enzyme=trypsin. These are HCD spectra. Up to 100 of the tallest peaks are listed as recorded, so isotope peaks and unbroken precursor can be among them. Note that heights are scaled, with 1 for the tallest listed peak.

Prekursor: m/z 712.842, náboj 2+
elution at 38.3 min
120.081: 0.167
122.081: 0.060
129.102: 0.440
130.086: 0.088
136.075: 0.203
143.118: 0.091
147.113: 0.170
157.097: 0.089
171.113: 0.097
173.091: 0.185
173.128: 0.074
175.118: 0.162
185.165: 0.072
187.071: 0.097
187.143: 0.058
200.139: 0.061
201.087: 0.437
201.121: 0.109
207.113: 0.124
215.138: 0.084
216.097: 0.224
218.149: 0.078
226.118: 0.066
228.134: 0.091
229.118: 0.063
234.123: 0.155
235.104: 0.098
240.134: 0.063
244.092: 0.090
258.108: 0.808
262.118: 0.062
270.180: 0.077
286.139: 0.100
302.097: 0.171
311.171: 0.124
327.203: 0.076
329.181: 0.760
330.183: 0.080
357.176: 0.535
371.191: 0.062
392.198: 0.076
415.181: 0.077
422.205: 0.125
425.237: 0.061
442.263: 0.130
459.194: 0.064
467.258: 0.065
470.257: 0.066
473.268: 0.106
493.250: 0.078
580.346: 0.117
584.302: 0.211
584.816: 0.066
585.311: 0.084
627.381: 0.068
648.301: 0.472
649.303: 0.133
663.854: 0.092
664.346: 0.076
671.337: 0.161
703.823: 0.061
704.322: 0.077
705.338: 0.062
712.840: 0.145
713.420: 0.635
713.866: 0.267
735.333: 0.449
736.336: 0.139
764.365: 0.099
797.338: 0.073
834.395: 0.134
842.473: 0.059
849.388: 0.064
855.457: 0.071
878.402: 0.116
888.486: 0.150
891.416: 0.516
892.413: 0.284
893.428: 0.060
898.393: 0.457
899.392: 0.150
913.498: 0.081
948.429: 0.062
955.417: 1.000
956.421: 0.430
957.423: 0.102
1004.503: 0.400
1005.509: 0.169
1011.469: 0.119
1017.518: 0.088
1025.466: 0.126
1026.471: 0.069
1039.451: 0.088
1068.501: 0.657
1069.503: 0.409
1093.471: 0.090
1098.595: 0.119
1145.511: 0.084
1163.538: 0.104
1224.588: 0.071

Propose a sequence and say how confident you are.
AEGVIGYSPEGM[+15.9949]AK, 0.99

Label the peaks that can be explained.
y1-H2O 129.102, y1-NH3 130.086, immonium Y 136.075, internal IG-CO 143.118, y1 147.113, internal GV 157.097, internal IG 171.113, a2 173.091, internal EG 187.071, y2-H2O 200.139, b2 201.087, y2-NH3 201.121, y2 218.149, b3 258.108, internal GVI 270.180, internal EGV 286.139, internal GVIG 327.203, a4 329.181, a4+i 330.183, b4 357.176, y4 422.205, a5 442.263, b5 470.257, y6-CH4SO 584.302, y6 648.301, y6+i 649.303, y7-CH4SO 671.337, precursor-NH3^2 704.322, precursor^2 712.840, y7 735.333, y7+i 736.336, y8-CH4SO 834.395, y9-CH4SO 891.416, y9-CH4SO+i 892.413, y8 898.393, y8+i 899.392, y9 955.417, y9+i 956.421, y9+2i 957.423, y10-CH4SO 1004.503, y10-CH4SO+i 1005.509, y10 1068.501, y10+i 1069.503, y12 1224.588

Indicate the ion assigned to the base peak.
The peak at m/z 955.417 is y9: the last 9 residues (GYSPEGMAK), charge 1+.

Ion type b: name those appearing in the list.
b2, b3, b4 and b5.

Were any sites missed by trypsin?
Zero missed sites.

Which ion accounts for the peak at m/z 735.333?
Identity of m/z 735.333: y7 - the last 7 residues (SPEGMAK), charge 1+.